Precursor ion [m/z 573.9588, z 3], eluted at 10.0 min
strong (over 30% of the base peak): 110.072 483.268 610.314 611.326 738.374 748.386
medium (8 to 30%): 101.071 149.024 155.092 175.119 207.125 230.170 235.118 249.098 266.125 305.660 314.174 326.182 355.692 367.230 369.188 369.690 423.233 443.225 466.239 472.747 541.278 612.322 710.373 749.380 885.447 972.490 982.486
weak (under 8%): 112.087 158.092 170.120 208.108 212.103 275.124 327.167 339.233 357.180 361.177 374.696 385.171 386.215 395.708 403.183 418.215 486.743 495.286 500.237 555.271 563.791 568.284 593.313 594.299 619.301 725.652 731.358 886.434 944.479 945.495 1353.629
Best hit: (+229.16)-HQDQPHHQPPNR
Estimated confidence: firm, 99%
Modifications: a TMT 6/10/11-plex tag on the N-terminus
Chemical formula: C70[13C]4H111N26[15N]O21
Theoretical neutral mass: 1718.8552 Da
Error: -0.4 ppm
Matched intensity: 81%
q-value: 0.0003
Protein's organism: Homo sapiens
Measured neutral mass: 1718.855 Da
Residues whose order the peaks leave open: P10-N11
Marked peaks:
175.119	y1
386.215	y3
483.268	y4
611.326	y5
748.386	y6
374.696	y6^2+
885.447	y7
443.225	y7^2+
982.486	y8
1353.629	y11
367.230	b1
495.286	b2
610.314	b3
305.660	b3^2+
738.374	b4
369.690	b4^2+
418.215	b5^2+
972.490	b6
486.743	b6^2+
555.271	b7^2+
619.301	b8^2+
158.092	y1-NH3
369.188	y3-NH3
466.239	y4-NH3
594.299	y5-NH3
731.358	y6-NH3
361.177	b4-NH3^2+
339.233	a1
710.373	a4
568.284	p-NH3^3+
207.125	int. PH-CO
212.103	int. PN
235.118	int. PH
266.125	int. HQ
275.124	int. HH
403.183	int. HHQ
500.237	int. QPHH
101.071	immonium Q
110.072	immonium H
112.087	immonium R-NH3
230.170	cleaved tag

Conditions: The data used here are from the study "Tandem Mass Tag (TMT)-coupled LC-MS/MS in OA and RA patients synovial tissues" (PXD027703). Origin (species): Homo sapiens. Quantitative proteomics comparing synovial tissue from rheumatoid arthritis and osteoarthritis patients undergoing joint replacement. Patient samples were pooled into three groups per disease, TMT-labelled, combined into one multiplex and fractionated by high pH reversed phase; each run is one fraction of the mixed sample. Sample conditions: run type: fraction series; material: synovial tissue; mixed groups: rheumatoid arthritis pools and osteoarthritis pools; extract: high pH reversed-phase peptide fraction. Enzyme used for proteolysis: trypsin. Spectra from Q Exactive, fragmentation method HCD.